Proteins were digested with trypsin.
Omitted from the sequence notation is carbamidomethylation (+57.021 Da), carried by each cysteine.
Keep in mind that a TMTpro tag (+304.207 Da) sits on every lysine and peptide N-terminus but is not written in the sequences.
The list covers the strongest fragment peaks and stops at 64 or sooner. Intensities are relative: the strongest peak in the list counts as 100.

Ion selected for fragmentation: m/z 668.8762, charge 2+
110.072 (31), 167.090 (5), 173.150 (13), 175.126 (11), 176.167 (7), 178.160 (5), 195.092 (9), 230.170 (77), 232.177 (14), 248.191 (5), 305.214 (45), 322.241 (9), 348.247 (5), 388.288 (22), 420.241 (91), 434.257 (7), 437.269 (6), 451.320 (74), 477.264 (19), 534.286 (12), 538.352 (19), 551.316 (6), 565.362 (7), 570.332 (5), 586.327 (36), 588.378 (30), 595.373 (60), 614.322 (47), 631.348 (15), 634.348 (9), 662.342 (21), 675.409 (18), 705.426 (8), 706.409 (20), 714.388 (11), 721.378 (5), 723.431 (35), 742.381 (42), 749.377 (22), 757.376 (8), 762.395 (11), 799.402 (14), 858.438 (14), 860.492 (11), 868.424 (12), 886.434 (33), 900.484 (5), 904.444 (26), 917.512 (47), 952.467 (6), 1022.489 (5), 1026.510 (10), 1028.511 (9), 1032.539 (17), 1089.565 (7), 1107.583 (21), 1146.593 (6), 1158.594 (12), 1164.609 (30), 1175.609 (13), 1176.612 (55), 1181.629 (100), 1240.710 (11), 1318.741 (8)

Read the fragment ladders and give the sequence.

Charge 2+ and m/z 668.8762 put the neutral mass of the precursor at 1335.738 Da.

Starting from water plus a proton (19.018), the y series reads from the C-terminus:
y1 451.320: +432.302 = K(+304.21)
y2 538.352: +87.032 = S
y3 595.373: +57.021 = G
y4 723.431: +128.058 = Q
y5 860.492: +137.061 = H
y6 917.512: +57.020 = G
Difference between MH+ and the last y ion: 419.23 = D with the terminal +304.21

We read the b series from the N-terminus, starting from a proton (1.007):
b1 420.241: +419.234 = D with the terminal +304.21
b2 477.264: +57.023 = G
b3 614.322: +137.058 = H
b4 742.381: +128.059 = Q
b5 799.402: +57.021 = G
b6 886.434: +87.032 = S
Last b -> MH+ - H2O (whole peptide): 432.30 = K(+304.21)

The peptide DGHQGSK is the match, with a theoretical mass of 1335.739 Da.

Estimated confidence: 99%
Peak labels: imm H 110.072, tag ion 305.214, b(1) 420.241, y(1) 451.320, b(2) 477.264, y(2) 538.352, a(3) 586.327, y(3) 595.373, b(3) 614.322, y(4)-18 705.426, y(4)-17 706.409, a(4) 714.388, y(4) 723.431, b(4) 742.381, b(5) 799.402, a(6) 858.438, y(5) 860.492, b(6)-18 868.424, b(6) 886.434, y(6)-17 900.484, y(6) 917.512